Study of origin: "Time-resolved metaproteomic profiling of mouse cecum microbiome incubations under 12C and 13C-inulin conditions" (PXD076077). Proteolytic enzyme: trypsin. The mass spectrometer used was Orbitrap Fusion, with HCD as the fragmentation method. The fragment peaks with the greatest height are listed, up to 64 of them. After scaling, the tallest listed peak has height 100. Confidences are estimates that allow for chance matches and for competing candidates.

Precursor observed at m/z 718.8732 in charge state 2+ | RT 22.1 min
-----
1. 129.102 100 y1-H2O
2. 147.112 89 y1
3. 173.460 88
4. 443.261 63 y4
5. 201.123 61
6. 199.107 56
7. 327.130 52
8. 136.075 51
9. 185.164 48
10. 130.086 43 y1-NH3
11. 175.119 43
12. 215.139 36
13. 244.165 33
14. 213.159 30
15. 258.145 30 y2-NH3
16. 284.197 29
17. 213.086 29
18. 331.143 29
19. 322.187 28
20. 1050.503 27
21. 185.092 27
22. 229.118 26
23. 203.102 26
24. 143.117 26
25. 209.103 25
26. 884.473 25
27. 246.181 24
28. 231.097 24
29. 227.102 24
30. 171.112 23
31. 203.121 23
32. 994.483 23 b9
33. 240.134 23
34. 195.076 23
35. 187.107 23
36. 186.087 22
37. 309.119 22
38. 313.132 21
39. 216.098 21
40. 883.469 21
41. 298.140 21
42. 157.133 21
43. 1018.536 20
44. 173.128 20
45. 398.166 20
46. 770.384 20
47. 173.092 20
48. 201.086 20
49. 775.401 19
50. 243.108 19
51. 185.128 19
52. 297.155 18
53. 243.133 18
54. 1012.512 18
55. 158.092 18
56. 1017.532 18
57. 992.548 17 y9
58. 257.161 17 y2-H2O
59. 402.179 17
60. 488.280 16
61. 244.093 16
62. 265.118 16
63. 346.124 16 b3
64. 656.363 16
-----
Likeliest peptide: ESEVHADLLPAQK
Confidence: very likely
Modifications: none
Theoretical neutral mass: 1435.7307 Da
Precursor error: +0.8 ppm
Bonds covered: 4 of 12
Residues whose order the peaks leave open: E1-E3, H5-L9, P10-Q12